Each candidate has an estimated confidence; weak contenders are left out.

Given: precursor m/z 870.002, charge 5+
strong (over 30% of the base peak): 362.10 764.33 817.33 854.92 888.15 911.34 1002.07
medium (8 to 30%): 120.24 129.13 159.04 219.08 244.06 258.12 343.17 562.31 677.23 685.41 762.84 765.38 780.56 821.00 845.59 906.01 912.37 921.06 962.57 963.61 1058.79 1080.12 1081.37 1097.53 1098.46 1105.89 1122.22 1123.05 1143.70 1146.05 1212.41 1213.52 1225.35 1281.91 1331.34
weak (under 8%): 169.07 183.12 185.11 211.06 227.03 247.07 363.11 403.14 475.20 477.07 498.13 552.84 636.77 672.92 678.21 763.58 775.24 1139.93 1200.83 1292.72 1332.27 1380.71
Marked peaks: y3+ +SQK (362.10) | y4+ +L (475.20) | y5+ +S (562.31) | y6+ +D (677.23) | y7+ +S (764.33) | y8+ +F (911.34) | y10+ +DA (1097.53) | y11+ +D (1212.41) | b4+ (403.14) | b6+ +WW (775.24) | b11++ (685.41) | b14++ +GVD (821.00) | b16++ +GL (906.01) | b17++ +I (962.57) | b20++ +PHQ (1143.70) | b20+++ (762.84) | b21++ +Y (1225.35) | b21+++ (817.33) | b22++ +I (1281.91) | b22+++ (854.92) | b23++ +V (1331.34) | b23+++ (888.15) | b24++ +V (1380.71) | b24+++ (921.06) | b26+++ +QD (1002.07) | b29+++ +MDD (1122.22) | b30+++ +A (1146.05) | y2-NH3+ (258.12) | Imm-W (159.04) | y3+ isotope (363.11) | y6+ isotope (678.21) | y7+ isotope (765.38) | y8+ isotope (912.37) | y10+ isotope (1098.46) | y11+ isotope (1213.52)
Best hit: ASEDWWEGRHN[Deamidated]GVDGLIPHQYIVVQDMDDAFSDSLSQK
Conf.: 90%
Mods: deamidation on N11
Chemical formula: C190H277N51O65S
Intensity explained: 74%
Bonds covered: 21 of 37
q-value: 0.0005
From protein: SLIT-ROBO Rho GTPase-activating protein 3 (Srgap3, Q812A2)
Protein positions: 777-814
Measured neutral mass: 4344.974 Da
Residues whose order the peaks leave open: A1-D4, E7-N11, G12-D14, G15-L16, P18-Q20, Q25-D26, S36-K38

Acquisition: Sample species: Mus musculus. Recorded for this sample: strain: Swiss; material: brain synaptic membrane fraction; time: postnatal day 15; extract: co-immunoprecipitation, on-bead tryptic digest. Protease for the digest: trypsin. The instrument was Orbitrap Fusion, and the fragmentation method was HCD. Fragment tolerance: 0.5 m/z.